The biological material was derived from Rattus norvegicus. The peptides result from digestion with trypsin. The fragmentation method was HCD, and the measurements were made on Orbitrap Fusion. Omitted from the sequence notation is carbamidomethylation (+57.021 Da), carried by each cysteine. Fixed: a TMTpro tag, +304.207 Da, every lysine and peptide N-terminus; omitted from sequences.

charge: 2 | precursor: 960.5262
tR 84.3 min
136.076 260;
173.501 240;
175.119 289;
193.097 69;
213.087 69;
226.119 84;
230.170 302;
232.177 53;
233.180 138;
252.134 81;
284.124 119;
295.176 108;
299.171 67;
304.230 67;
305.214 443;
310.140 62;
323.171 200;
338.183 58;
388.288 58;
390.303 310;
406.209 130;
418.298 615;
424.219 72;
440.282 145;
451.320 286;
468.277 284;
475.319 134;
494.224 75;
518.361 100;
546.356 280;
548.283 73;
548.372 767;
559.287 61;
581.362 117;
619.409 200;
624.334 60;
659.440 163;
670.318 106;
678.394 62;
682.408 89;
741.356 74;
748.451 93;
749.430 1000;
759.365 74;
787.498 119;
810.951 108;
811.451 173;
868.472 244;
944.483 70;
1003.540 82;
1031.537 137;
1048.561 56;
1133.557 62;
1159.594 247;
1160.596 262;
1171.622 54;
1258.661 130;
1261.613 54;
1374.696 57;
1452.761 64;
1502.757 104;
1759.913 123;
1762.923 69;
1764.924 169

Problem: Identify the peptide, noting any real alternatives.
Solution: LGALQGDPDALNLYR - near certain, 99%

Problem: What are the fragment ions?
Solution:
175.12 → y1
338.18 → y2
678.39 → y5
749.43 → y6
1133.56 → y10
1261.61 → y11
1374.70 → y12
1502.76 → y14
418.30 → b1
475.32 → b2
546.36 → b3
659.44 → b4
787.50 → b5
1171.62 → b9
548.28 → y4-NH3
424.22 → y7-NH3++
944.48 → y8-NH3
1452.76 → b12-NH3
390.30 → a1
518.36 → a3
284.12 → int(PDA)
299.17 → int(LQG)
624.33 → int(PDALNL)
136.08 → imm. Y
305.21 → tag ion
Looks chimeric with: LYTEGYQVPPGATYTAIEAPK, charge 3, m/z 959.85; its peaks: y1 451.32, y2 548.37, b2 581.36, y3 619.41, b3 682.41, y4 748.45, b4 811.45, b5 868.47, b6 1031.54, b7 1159.59, b8 1258.66